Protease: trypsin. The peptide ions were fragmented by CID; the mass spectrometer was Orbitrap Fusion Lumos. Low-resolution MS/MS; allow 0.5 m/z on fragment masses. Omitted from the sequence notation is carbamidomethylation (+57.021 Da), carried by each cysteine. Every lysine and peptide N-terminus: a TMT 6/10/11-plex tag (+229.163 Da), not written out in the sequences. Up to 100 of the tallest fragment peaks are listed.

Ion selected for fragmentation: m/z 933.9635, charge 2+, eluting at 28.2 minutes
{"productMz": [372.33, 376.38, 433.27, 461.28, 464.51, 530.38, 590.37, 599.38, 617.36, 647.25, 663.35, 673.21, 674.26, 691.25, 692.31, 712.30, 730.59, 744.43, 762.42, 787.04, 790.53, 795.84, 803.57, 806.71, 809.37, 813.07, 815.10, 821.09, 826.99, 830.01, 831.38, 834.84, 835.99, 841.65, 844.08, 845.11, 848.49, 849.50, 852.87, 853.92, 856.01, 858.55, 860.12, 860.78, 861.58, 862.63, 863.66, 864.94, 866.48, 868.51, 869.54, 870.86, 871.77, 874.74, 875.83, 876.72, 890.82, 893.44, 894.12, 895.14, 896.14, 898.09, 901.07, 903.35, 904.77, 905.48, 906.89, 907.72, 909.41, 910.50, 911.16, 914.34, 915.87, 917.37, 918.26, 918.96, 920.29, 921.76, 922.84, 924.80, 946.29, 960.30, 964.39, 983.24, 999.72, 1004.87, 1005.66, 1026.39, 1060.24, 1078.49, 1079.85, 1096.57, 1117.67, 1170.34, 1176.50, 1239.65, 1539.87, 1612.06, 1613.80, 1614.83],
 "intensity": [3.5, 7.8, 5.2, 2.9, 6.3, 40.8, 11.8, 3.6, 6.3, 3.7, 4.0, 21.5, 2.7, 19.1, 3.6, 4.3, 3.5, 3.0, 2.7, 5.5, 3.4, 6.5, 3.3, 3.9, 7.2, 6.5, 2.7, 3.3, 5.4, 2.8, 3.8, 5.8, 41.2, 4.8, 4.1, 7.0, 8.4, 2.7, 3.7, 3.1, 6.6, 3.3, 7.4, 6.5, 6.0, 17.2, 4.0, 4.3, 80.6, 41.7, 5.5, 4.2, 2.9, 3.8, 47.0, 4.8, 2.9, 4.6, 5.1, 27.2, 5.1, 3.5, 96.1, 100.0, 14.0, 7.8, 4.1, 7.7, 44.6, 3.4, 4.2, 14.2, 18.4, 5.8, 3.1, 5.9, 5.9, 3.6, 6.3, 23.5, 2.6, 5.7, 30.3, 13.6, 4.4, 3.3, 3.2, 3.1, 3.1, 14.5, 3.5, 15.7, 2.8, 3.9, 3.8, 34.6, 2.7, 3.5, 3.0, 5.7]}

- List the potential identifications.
  SGSETPDGPLS(+79.97)PGK
Est. probability: 0.99

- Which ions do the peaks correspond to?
  y(1) (376.38), b(3) (461.28), y(3) (530.38), b(4) (590.37), y(4)-H3PO4 (599.38), a(5) (663.35), b(5)-H2O (673.21), b(5)-H2O+i (674.26), b(5) (691.25), b(5)+i (692.31), y(5)-H3PO4 (712.30), y(6)-H3PO4 (809.37), y(7)-H3PO4 (866.48), b(7) (903.35), parent-H2O^2 (924.80), b(8) (960.30), y(7) (964.39), y(9)-H3PO4 (1078.49), y(9) (1176.50), b(11)-H3PO4 (1239.65)

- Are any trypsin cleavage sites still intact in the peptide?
  None.

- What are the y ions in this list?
  y1, y3, y7 and y9.

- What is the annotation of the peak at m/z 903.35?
  The peak at m/z 903.35 is b(7): the first 7 residues (SGSETPD), charge 1+.